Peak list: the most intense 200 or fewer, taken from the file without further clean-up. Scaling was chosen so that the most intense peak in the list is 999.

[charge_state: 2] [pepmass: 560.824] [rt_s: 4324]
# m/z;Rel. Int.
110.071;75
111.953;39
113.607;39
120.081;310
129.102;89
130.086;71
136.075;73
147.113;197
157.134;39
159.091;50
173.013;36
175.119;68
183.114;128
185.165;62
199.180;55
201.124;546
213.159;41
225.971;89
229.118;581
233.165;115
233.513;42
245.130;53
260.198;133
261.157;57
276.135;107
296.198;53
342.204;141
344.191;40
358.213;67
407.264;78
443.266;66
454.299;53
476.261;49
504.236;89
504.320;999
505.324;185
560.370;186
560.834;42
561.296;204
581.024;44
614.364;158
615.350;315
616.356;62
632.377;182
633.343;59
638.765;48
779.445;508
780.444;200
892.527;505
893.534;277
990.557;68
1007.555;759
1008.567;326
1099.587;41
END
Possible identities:
- IDLFQPFLK 99%
Molecular formula: C56H85N11O13
Calculated mass: 1119.6328 Da
Intensity explained: 72%
Bond coverage: 8 of 8
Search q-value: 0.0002
Order not fixed by the main ion series: none
Annotated peaks: 147.113 y1, 260.198 y2, 407.264 y3, 504.320 y4, 632.377 y5, 779.445 y6, 892.527 y7, 1007.555 y8, 229.118 b2, 342.204 b3, 129.102 y1-18, 130.086 y1-17, 615.350 y5-17, 201.124 a2, 245.130 internal-PF, 276.135 internal-FQ, 358.213 internal-PFL, 120.081 imm. F, 505.324 y4 M+1, 616.356 y5-17 M+1, 780.444 y6 M+1, 893.534 y7 M+1

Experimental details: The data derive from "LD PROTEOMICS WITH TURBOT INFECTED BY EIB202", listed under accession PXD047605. In terms of species, the sample is from Scophthalmus maximus. Experimental condition: material: liver lipid droplets; time: 48 hours post-injection; treatment: PBS injection (control). Protease: trypsin. Acquisition details: instrument Q Exactive HF, fragmentation HCD.